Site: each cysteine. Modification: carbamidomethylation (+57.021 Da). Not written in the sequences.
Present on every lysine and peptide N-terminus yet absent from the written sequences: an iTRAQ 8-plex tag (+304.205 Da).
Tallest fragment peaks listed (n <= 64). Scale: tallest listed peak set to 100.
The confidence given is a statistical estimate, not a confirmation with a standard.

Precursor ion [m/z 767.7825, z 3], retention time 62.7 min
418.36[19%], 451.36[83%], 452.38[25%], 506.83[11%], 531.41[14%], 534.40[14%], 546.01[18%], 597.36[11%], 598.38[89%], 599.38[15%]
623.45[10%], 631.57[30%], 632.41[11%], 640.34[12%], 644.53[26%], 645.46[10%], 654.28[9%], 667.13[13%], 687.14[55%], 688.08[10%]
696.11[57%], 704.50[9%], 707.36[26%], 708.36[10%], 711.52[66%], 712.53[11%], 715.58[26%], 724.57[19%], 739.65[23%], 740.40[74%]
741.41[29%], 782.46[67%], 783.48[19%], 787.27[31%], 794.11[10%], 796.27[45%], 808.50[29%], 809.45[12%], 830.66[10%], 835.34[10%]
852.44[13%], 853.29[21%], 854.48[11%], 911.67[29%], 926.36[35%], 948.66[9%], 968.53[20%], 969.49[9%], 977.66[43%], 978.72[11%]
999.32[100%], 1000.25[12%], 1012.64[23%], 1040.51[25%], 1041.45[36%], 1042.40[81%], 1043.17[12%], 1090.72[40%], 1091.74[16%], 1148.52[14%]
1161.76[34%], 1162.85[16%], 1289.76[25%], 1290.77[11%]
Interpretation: ILLAN(deam)FLAQTEALM(ox)K, confident
Chemical formula: C91[13C]14H177N23[15N]2O29S | Calculated monoisotopic mass: 2300.3275 Da | Error: -0.8 ppm | Share of listed intensity explained: 57% | Residues the ladder does not order: none
Marked peaks:
418.36[19%] (b1), 451.36[83%] (y1), 452.38[25%] (y1 M+1), 506.83[11%] (y6²⁺), 531.41[14%] (b2), 534.40[14%] (?), 546.01[18%] (b7²⁺), 597.36[11%] (?), 598.38[89%] (y2), 599.38[15%] (y2 M+1)
623.45[10%] (?), 631.57[30%] (?), 632.41[11%] (?), 640.34[12%] (?), 644.53[26%] (b3), 645.46[10%] (?), 654.28[9%] (?), 667.13[13%] (?), 687.14[55%] (b10-H2O²⁺), 688.08[10%] (?)
696.11[57%] (b10²⁺), 704.50[9%] (?), 707.36[26%] (?), 708.36[10%] (?), 711.52[66%] (y3), 712.53[11%] (y3 M+1), 715.58[26%] (b4), 724.57[19%] (?), 739.65[23%] (?), 740.40[74%] (?)
741.41[29%] (?), 782.46[67%] (y4), 783.48[19%] (y4 M+1), 787.27[31%] (b12-H2O²⁺), 794.11[10%] (y11²⁺), 796.27[45%] (b12²⁺), 808.50[29%] (?), 809.45[12%] (?), 830.66[10%] (b5), 835.34[10%] (?)
852.44[13%] (?), 853.29[21%] (?), 854.48[11%] (?), 911.67[29%] (y5), 926.36[35%] (b14²⁺), 948.66[9%] (?), 968.53[20%] (?), 969.49[9%] (?), 977.66[43%] (b6), 978.72[11%] (b6 M+1)
999.32[100%] (?), 1000.25[12%] (?), 1012.64[23%] (y6), 1040.51[25%] (?), 1041.45[36%] (?), 1042.40[81%] (?), 1043.17[12%] (?), 1090.72[40%] (b7), 1091.74[16%] (b7 M+1), 1148.52[14%] (?)
1161.76[34%] (b8), 1162.85[16%] (b8 M+1), 1289.76[25%] (b9), 1290.77[11%] (b9 M+1)

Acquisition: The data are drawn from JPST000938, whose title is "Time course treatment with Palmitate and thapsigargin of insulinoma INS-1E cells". Derived from Rattus rattus. Conditions of this sample: material: INS-1E insulinoma cells; strain: INS-1E. Peptides were generated by digestion with trypsin. Precursors were fragmented using CID; instrument: LTQ Orbitrap Velos. The fragment scans are low resolution (about ±0.5 m/z).